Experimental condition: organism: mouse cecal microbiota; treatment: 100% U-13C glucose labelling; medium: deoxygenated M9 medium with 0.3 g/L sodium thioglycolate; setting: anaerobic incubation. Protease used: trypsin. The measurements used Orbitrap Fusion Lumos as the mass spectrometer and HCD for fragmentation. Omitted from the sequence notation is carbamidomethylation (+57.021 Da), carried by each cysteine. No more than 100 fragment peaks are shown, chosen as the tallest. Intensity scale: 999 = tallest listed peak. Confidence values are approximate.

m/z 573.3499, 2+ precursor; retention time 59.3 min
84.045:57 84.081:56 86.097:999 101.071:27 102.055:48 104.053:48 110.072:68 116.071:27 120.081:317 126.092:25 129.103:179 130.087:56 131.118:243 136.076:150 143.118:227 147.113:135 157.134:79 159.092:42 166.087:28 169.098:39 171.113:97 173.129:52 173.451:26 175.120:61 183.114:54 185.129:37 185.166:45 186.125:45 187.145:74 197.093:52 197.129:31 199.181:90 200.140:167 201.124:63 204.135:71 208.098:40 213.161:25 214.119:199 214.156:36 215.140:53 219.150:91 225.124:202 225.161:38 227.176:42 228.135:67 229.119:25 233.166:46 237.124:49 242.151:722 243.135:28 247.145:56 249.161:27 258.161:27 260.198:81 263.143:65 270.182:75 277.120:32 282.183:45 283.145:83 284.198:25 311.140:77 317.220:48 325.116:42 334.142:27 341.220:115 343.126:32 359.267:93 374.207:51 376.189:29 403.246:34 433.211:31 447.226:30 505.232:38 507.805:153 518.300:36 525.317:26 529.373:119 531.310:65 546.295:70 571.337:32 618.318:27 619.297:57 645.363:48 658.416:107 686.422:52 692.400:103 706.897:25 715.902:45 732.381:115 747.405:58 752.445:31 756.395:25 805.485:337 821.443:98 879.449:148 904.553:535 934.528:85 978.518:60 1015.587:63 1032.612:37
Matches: {"IQVFEGIVLK": "high, 99%"}
Theoretical neutral mass: 1144.6856 Da
Error: -0.3 ppm
Intensity explained: 60%
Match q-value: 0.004
Neutral mass: 1144.685 Da
Order not fixed by the main ion series: G6-I7
Peak annotations: 84.045 = imm(E-H2O), 84.081 = imm(K-NH3), 86.097 = imm(L/I), 101.071 = imm(Q), 102.055 = imm(E), 120.081 = imm(F), 129.103 = y1-H2O, 130.087 = y1-NH3, 143.118 = int. GI-CO, 147.113 = y1, 171.113 = int. GI, 185.166 = int. IV-CO, 200.140 = int. QV-CO, 213.161 = int. IV, 214.156 = a2, 219.150 = int. VF-CO, 225.124 = b2-NH3, 228.135 = int. QV, 242.151 = b2, 247.145 = int. VF, 260.198 = y2, 270.182 = int. GIV, 277.120 = int. FE, 334.142 = int. FEG, 341.220 = b3, 359.267 = y3, 376.189 = int. VFE, 403.246 = y7(2+), 433.211 = int. VFEG, 447.226 = int. FEGI, 507.805 = y9-H2O(2+), 529.373 = y5, 658.416 = y6, 805.485 = y7, 904.553 = y8, 1015.587 = y9-NH3, 1032.612 = y9
Probably mixed in: VNIEFDIIGK (2+), giving 204.135 = y2, 214.119 = b2, 317.220 = y3, 692.400 = y6, 821.443 = y7, 934.528 = y8